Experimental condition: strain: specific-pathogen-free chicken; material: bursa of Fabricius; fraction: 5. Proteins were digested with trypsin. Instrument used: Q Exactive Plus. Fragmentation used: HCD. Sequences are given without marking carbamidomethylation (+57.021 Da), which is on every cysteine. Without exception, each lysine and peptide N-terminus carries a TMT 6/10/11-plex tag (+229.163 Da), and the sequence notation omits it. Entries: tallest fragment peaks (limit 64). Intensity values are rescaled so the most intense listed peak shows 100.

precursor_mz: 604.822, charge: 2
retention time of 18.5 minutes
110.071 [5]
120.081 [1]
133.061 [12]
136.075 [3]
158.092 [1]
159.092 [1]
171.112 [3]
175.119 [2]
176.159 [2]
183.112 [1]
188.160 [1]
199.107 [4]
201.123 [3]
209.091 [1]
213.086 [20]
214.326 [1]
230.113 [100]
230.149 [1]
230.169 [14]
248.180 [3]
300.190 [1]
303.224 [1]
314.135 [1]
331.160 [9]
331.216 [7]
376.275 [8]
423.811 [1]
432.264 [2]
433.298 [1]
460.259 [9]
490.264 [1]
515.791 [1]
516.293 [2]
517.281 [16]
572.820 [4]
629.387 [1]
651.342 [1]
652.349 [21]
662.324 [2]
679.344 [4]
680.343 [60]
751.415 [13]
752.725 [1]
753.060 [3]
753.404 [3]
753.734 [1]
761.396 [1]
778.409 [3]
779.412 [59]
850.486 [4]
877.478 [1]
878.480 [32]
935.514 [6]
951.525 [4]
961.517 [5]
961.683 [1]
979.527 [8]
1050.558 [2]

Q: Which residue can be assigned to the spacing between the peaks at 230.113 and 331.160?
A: Gap: 101.047 | Match: threonine (T) | Residue mass: 101.048

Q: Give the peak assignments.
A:
y1	133.06
y2	230.11
y3	331.16
b1	331.22
b2	460.26
b3	517.28
b4	680.34
b5	779.41
b6	878.48
b7	979.53
y2-NH3	213.09
y3-NH3	314.14
b5-H2O	761.40
b7-H2O	961.52
a1	303.22
a2	432.26
a4	652.35
a5	751.42
a6	850.49
internal-TP-CO	171.11
internal-VT-H2O	183.11
internal-TP	199.11
internal-VT	201.12
internal-VVT	300.19
imm(Y)	136.08
intact tag	230.17

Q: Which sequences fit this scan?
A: TEGYVVTPN - 0.99

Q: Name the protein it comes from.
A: Glutamine--tRNA ligase (RCJMB04_22h1, Q5F3C0), residues 245 to 253 (not unique: other genes encoding it, 1).

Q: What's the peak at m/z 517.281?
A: mz=517.281; ion=b3; description=the first 3 residues (TEG), charge 1+

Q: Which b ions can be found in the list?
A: b1, b2, b3, b4, b5, b6 and b7.

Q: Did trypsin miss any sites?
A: Zero missed sites.